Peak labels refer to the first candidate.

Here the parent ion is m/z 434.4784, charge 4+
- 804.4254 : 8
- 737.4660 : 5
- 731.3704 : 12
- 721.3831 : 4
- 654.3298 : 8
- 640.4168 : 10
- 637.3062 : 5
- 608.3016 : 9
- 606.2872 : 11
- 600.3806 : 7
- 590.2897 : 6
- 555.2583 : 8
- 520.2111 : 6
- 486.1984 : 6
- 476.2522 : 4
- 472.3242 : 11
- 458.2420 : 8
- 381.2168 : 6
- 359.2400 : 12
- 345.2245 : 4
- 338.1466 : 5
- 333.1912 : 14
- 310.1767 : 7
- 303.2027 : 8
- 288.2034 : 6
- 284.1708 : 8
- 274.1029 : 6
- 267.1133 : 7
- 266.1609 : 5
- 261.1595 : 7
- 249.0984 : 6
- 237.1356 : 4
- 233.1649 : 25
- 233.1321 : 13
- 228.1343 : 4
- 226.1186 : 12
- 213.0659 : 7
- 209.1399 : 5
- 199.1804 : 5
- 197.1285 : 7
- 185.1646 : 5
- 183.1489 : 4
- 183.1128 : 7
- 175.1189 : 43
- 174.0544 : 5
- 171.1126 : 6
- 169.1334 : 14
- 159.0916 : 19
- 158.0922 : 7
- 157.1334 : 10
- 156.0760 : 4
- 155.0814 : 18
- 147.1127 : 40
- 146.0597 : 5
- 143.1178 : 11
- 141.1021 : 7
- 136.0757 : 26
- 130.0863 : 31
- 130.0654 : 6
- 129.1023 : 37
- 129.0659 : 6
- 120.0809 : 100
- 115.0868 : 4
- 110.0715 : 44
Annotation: 110.0715 = imm H, 120.0809 = imm F, 129.1023 = y1-H2O, 130.0863 = y1-NH3, 147.1127 = y1, 266.1609 = y2-H2O, 284.1708 = y2, 338.1466 = AEH internal, 520.2111 = b5-H2O, 637.3062 = y5-NH3, 654.3298 = y5
Candidate: EAAEHFLVALNQQHK
Posterior probability: 60%

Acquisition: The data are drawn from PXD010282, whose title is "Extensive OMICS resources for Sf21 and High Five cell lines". The study covers Spodoptera frugiperda and Trichoplusia ni. Experimental condition: strain: Sf21; material: cells; extract: tryptic peptides, high pH reversed-phase prefractionated; method: MaxQuant Andromeda peak list, HCD FTMS. Enzyme used for proteolysis: trypsin. Fragment peaks have been charge-reduced to 1+ wherever their charge could be determined.